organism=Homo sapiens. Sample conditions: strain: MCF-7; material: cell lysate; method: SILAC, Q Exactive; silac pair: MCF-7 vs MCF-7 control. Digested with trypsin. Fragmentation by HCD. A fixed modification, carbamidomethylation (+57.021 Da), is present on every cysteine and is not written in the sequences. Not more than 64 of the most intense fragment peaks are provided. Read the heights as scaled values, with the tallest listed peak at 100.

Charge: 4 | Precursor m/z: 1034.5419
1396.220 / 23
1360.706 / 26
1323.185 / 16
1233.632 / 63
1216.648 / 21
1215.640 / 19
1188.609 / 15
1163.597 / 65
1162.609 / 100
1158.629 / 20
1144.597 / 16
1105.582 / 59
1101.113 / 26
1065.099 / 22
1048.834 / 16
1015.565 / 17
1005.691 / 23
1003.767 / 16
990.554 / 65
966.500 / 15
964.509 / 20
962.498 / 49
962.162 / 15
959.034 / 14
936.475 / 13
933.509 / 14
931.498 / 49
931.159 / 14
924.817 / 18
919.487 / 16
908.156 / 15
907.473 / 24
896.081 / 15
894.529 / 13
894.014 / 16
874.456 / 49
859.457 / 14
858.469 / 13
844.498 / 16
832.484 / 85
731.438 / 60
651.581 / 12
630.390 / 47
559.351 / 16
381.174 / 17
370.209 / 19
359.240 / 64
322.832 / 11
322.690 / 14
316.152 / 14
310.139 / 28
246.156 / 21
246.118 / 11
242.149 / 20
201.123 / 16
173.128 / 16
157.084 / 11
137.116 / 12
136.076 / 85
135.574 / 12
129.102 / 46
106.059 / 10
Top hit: SIDLKDKYKNIGAKLVQDVANNTNEEAGDGTTTATVLAR at M+1
Est. probability: 85%
Mods: none
Formula: C175H293N51O64
Calculated mass: 4133.1240 Da
Intensity explained: 53%
Bond coverage: 17 of 38
Organism: Homo sapiens
Residues the ladder does not order: S1-I2, L4-L15, Q17-D18, A20-E25, G30-T31, T35-V36, A38-R39
Identified fragments: y2+ 246.156; y3+ 359.240; y5+ 559.351; y6+ 630.390; y7+ 731.438; y8+ 832.484; y10+ 990.554; y11+ 1105.582; y12+ 1162.609; y13+ 1233.632; b2+ 201.123; b3+ 316.152; b15++ 844.498; b16++ 894.014; b18++ 1015.565; b19++ 1065.099; b25+++ 924.817; y12-H2O+ 1144.597; y13-H2O+ 1215.640; b10-NH3+ 1188.609; a2+ 173.128; IGA internal 242.149; immonium Y 136.076; y13-H2O+ isotope 1216.648